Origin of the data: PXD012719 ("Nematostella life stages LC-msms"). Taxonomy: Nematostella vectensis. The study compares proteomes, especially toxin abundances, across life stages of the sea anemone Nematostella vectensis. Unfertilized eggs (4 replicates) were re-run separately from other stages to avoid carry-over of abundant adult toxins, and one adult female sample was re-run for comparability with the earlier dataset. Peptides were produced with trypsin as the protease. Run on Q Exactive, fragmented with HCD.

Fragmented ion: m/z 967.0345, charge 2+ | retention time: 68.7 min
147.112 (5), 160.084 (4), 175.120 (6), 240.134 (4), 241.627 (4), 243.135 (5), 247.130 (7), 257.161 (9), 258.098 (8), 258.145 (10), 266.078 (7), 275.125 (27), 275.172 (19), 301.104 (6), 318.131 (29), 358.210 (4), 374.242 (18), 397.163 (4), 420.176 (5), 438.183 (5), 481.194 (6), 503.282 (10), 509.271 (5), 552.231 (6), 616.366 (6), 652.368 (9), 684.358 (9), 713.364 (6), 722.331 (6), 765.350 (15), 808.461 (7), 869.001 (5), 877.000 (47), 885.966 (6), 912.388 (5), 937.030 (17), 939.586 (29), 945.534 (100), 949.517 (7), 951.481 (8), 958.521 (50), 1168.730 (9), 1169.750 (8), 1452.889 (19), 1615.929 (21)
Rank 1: [Carbamyl]-HHYNGITKPLLLEVQK
Confidence: probable
PTMs: carbamylation on the N-terminus; Calculated mass: 1932.0581 Da; Mass error: -1.9 ppm; Explained intensity: 52%; Cleavages seen: 10 of 15; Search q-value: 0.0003; Protein: Acid phosphatase (NEMVEDRAFT_v1g239170, A7RLP2); Protein positions: 224-239; Observed mass: 1932.054 Da; Residues whose order the peaks leave open: N4-I6, T7-K8, P9-L11
Ions assigned:
y1	147.112
internal LE	243.135
y2-H2O	257.161
y2-NH3	258.145
y2	275.172
b2	318.131
y3	374.242
b3	481.194
y4	503.282
y5	616.366
b6	765.350
y14(2+)	808.461
y15(2+)	877.000
y8	939.586
parent-NH3(2+)	958.521
y10	1168.730
y13	1452.889
y14	1615.929